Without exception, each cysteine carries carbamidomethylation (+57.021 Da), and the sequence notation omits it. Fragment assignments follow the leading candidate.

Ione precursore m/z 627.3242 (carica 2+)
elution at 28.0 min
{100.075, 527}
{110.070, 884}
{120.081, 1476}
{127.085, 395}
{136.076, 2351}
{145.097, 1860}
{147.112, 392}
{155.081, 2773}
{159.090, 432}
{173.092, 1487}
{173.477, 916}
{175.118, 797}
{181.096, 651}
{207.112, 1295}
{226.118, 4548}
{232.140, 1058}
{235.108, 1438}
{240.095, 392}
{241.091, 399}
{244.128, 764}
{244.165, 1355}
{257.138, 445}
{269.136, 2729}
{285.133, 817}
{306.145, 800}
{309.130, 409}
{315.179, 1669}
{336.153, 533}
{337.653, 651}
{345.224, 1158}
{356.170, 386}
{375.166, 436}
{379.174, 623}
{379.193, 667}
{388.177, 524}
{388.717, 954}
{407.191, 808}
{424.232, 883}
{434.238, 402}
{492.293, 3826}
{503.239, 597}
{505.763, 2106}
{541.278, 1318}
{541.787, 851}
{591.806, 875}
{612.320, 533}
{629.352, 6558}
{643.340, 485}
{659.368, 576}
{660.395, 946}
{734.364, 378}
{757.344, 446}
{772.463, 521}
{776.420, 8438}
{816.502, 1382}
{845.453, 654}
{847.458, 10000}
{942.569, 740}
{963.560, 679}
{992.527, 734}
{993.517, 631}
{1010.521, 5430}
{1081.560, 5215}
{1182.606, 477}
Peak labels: 110.07 (imm(H)), 120.08 (imm(F)), 136.08 (imm(Y)), 145.10 (a2), 155.08 (b2-H2O), 173.09 (b2), 175.12 (y1), 207.11 (internal AY-CO), 226.12 (b3-H2O), 232.14 (y2), 235.11 (internal AY), 244.13 (b3), 257.14 (internal FH-CO), 285.13 (internal FH), 306.15 (internal AYA), 315.18 (y5++), 336.15 (internal TAY), 345.22 (y3), 356.17 (internal AFH), 388.72 (y6++), 407.19 (b4), 424.23 (y7++), 492.29 (y4), 503.24 (internal AFHF), 505.76 (y8++), 541.28 (y9++), 591.81 (y10++), 612.32 (y5-NH3), 629.35 (y5), 776.42 (y6), 847.46 (y7), 1010.52 (y8), 1081.56 (y9), 1182.61 (y10)
Assignment: ATAYAFHFLGR 99%
Elemental formula: C60H84N16O14
Theoretical neutral mass: 1252.6353 Da
Error: -1.2 ppm
Share of listed intensity explained: 78%
Backbone bonds with an ion: 10 of 10
Measured neutral mass: 1252.634 Da
Cleavage: one end was not made by the enzyme

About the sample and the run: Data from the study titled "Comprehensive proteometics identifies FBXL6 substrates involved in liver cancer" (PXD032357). Source species: Mus musculus. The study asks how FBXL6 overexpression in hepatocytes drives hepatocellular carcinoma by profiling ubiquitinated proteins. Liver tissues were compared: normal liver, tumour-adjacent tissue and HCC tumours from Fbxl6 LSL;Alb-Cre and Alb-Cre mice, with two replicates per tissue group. Conditions of this sample: material: liver tissue; health: normal tissue. Digest: trypsin. Mass spectrometer Orbitrap Fusion, fragmentation HCD.